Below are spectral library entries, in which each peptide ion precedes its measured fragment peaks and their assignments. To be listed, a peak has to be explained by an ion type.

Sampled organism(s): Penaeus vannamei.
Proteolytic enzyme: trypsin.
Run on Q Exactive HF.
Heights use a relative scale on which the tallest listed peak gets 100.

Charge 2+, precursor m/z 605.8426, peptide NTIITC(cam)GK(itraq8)
133.043	20	Imm-C(cam)
188.102	35	a2
198.087	59	b2-H2O
216.097	91	b2
311.171	72	b3-H2O
329.182	65	b3
451.315	61	y1
508.338	56	y2
668.372	39	y3
769.413	100	y4
882.500	51	y5
Est. probability: 0.99

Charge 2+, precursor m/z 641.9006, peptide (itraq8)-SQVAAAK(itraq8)
305.210	63	tag ion
392.243	58	b1
451.315	100	y1
520.297	74	b2
522.352	44	y2
619.373	68	b3
664.429	45	y4
690.404	44	b4
761.448	46	b5
832.487	43	b6
Est. probability: 0.99

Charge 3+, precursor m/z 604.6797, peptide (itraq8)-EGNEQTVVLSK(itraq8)
305.208	50	tag ion
434.249	27	b1
451.313	100	y1
538.346	88	y2
651.430	55	y3
734.354	26	b4
750.501	36	y4
862.414	20	b5
945.453	41	b6-H2O
963.465	24	b6
1062.534	23	b7
Est. probability: 0.99